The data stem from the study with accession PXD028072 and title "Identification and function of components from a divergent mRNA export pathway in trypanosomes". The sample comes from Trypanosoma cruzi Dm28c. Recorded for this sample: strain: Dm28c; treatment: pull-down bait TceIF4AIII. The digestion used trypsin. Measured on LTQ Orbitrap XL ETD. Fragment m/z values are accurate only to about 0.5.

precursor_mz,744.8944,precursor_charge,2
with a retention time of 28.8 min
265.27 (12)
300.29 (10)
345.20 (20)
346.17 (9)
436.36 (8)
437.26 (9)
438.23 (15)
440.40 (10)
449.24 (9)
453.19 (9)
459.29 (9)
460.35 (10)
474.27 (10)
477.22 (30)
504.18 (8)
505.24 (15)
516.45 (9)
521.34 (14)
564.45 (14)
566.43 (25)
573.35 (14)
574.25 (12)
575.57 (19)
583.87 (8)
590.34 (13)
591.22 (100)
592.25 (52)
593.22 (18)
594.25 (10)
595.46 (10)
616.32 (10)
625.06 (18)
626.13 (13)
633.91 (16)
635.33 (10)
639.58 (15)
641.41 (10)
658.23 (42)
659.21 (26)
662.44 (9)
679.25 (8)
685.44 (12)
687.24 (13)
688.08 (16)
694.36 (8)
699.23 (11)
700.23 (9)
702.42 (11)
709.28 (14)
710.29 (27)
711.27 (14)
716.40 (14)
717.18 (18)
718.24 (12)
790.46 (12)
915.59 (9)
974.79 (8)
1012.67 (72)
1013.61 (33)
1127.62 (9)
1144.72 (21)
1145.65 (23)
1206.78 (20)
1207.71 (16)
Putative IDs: {"NPAGHPTEAVGLPTK": "99%"}
Elemental formula: C65H105N19O21
Precursor error: +0.7 ppm
Matched intensity: 31%
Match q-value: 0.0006
Source protein: Putative retrotransposon hot spot (RHS) protein (C4B63_403g6, A0A2V2UFS7)
Species: Trypanosoma cruzi
Measured neutral mass: 1487.774 Da
Residues whose order the peaks leave open: T7-E8, A9-L12, P13-K15
Peak identities: 265.27 (b3-H2O), 345.20 (y3), 440.40 (y4-H2O), 449.24 (a5), 459.29 (b5-H2O), 460.35 (b5-NH3), 477.22 (b5), 575.57 (y11 2+), 639.58 (y13 2+), 685.44 (y7), 688.08 (y14 2+), 915.59 (y9), 1012.67 (y10), 1013.61 (y10 isotope), 1127.62 (b12-NH3), 1144.72 (b12), 1206.78 (y12), 1207.71 (y12 isotope)